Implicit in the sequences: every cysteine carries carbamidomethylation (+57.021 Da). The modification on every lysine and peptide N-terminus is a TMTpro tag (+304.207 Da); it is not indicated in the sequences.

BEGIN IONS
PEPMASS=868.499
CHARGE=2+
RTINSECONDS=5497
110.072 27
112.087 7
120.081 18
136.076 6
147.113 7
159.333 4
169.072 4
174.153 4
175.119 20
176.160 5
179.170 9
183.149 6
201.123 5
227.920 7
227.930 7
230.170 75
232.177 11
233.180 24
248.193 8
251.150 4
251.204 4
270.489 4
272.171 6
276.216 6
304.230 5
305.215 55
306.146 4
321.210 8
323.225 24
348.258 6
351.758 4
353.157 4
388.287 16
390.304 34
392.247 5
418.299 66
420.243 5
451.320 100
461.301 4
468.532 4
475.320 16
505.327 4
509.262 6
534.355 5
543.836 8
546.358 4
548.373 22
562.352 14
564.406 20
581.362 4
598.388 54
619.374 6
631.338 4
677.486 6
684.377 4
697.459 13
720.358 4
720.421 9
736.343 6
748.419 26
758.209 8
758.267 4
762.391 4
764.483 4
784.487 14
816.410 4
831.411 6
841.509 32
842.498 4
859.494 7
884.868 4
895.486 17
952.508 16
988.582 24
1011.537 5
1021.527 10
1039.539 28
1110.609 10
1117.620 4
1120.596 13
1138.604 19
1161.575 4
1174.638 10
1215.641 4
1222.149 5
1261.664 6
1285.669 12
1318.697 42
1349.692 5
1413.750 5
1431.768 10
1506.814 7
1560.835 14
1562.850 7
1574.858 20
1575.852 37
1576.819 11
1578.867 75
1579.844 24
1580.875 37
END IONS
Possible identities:
#1 IGSGEFGSVFK (confidence 0.99)
Elemental formula: C68[13C]14H128N14[15N]4O22
Matched intensity: 49%
Organism: Homo sapiens
Observed mass: 1734.983 Da
What each peak is:
y1	451.320
y2	598.388
y3	697.459
y4	784.487
y5	841.509
y6	988.582
y7	1117.620
y8	1174.638
y9	1261.664
y9 2+	631.338
y10	1318.697
b1	418.299
b2	475.320
b3	562.352
b4	619.374
b5	748.419
b6	895.486
b7	952.508
b8	1039.539
b9	1138.604
b10	1285.669
y2-NH3	581.362
b8-H2O	1021.527
b9-H2O	1120.596
a1	390.304
a3	534.355
a5	720.421
a8	1011.537
a9	1110.609
prec-H2O 2+	859.494
imm. F	120.081
intact tag	305.215

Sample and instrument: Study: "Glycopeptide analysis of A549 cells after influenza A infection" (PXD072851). Recorded for this sample: organism: Homo sapiens; influenza A virus; strain: A549; material: cells; fraction: F13. Digestion was done with trypsin. The method of fragmentation was HCD.